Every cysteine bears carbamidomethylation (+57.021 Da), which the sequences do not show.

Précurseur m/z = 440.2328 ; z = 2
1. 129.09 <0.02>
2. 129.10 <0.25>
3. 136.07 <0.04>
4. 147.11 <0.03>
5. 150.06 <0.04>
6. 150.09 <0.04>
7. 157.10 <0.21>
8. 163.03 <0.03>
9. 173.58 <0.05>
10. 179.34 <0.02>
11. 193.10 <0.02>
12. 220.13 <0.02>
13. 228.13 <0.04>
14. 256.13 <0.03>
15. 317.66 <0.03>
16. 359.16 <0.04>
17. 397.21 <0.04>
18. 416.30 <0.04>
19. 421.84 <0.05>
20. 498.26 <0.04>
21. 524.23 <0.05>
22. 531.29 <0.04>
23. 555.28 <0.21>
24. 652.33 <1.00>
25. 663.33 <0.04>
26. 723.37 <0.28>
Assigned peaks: 129.10 = a(2) | 136.07 = Imm-Y | 147.11 = y(1) | 157.10 = b(2) | 228.13 = b(3) | 256.13 = internal PGT | 317.66 = y(6)-H2O++ | 397.21 = y(3) | 498.26 = y(4) | 555.28 = y(5) | 652.33 = y(6) | 723.37 = y(7)
Top candidate: GVAPGTSYK
Assignment confidence: confident
Mods: none; Explained intensity: 82%; Cleavages seen: 6 of 8; Source protein: Phosphoenolpyruvate carboxykinase [GTP] (pckG, A0A6N2S620); Residues: 321-329; Peptide ends: one end was not made by the enzyme

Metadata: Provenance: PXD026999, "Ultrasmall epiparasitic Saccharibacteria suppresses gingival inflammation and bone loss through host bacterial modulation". The sample is from Schaalia odontolytica. The sample: material: cell wall; medium: brain heart infusion (BHI) broth; time: 24 h growth; extract: mutanolysin-released cell wall proteins. The enzyme used for digestion was trypsin. Data were collected on Orbitrap Fusion.